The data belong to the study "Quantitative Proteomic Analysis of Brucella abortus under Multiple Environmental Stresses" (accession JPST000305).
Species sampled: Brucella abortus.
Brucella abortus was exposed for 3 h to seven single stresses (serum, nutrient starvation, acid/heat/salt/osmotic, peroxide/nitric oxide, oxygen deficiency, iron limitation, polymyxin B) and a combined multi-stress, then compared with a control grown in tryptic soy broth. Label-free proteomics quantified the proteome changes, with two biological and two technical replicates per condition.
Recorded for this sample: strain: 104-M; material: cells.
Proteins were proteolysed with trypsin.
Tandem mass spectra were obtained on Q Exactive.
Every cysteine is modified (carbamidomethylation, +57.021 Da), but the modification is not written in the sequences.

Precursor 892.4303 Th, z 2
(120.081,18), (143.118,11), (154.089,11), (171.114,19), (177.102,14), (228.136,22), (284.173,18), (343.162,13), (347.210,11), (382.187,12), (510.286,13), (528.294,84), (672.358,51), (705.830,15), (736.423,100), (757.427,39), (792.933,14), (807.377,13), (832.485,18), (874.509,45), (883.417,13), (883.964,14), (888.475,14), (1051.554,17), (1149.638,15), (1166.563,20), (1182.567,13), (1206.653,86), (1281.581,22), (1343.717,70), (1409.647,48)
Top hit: GLGFGADDYMTKPFHK, near certain, 99%
Mods: none
Molecular formula: C82H118N20O23S
Precursor mass error: +3.4 ppm
Intensity explained: 44%
Bond coverage: 10 of 15
Residues the ladder does not order: G1-L2, G5-A6, T11-K12, P13-F14, H15-K16
Peak annotations:
| m/z | ion |
|---|---|
| 120.081 | imm. F |
| 143.118 | a2 |
| 171.114 | b2 |
| 228.136 | b3 |
| 284.173 | y2 |
| 382.187 | int(PFH) |
| 510.286 | y4-H2O |
| 528.294 | y4 |
| 757.427 | y6 |
| 807.377 | y14++ |
| 883.417 | precursor-H2O++ |
| 888.475 | y7 |
| 1051.554 | y8 |
| 1166.563 | y9 |
| 1281.581 | y10 |
| 1409.647 | y12 |